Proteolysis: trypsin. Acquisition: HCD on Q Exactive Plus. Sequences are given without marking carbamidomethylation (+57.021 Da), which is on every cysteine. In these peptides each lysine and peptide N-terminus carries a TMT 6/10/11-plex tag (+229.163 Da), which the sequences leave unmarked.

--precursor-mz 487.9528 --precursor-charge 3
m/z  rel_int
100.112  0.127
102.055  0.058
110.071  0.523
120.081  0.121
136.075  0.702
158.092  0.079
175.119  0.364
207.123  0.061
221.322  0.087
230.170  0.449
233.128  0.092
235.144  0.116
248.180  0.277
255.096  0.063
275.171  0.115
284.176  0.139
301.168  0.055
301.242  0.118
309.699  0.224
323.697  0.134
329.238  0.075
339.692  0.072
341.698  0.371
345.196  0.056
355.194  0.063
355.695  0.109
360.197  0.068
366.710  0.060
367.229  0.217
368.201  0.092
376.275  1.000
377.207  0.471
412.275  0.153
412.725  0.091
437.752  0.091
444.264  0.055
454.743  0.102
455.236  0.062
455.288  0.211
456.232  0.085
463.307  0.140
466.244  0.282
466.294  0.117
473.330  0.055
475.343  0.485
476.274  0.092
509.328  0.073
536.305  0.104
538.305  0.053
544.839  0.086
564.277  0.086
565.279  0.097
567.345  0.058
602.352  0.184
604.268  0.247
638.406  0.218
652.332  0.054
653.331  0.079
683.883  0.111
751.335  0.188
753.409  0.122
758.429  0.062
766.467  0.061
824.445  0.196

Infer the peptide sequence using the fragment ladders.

Precursor (3+) at m/z 487.9528: neutral mass 1460.837 Da.

The y ions, taken from the C-terminus, build up from water plus a proton (19.018):
y1 376.275: +357.257 = K(+229.16)
y2 475.343: +99.068 = V
y3 638.406: +163.063 = Y
y 766.467: +128.061 = perhaps Q, or A + G (order unknown)
The last y ion falls 695.38 short of MH+, which corresponds to unidentified residues

b series, reading in from the N-terminus, initial value a proton (1.007):
b1 367.229: +366.222 = H with the terminal +229.16
b2 466.294: +99.065 = V
b3 567.345: +101.051 = T
b 753.409: +186.064 = perhaps W, or A + D, or E + G (order unknown)
b 824.445: +71.036 = A
Difference between MH+ less water and the last b ion: 619.39 = unidentified residues

Joining the ladders at b 567.345 and y 766.467: 129.04 = E
Joining the ladders at b 753.409 and y 766.467: 57.02 = G

The match is the peptide HVTEGAYVK. Its calculated mass is 1460.839 Da.

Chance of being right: 99%
Peaks accounted for:
376.28: y1
136.08: immonium Y
110.07: immonium H
475.34: y2
377.21: b5^2
230.17: cleaved tag
638.41: y3
367.23: b1
824.45: b6
284.18: b3^2
753.41: b5
466.29: b2
275.17: b3-H2O^2
368.20: b5-H2O^2
412.73: b6^2
339.69: b4-H2O^2
766.47: y5
567.35: b3
102.06: immonium E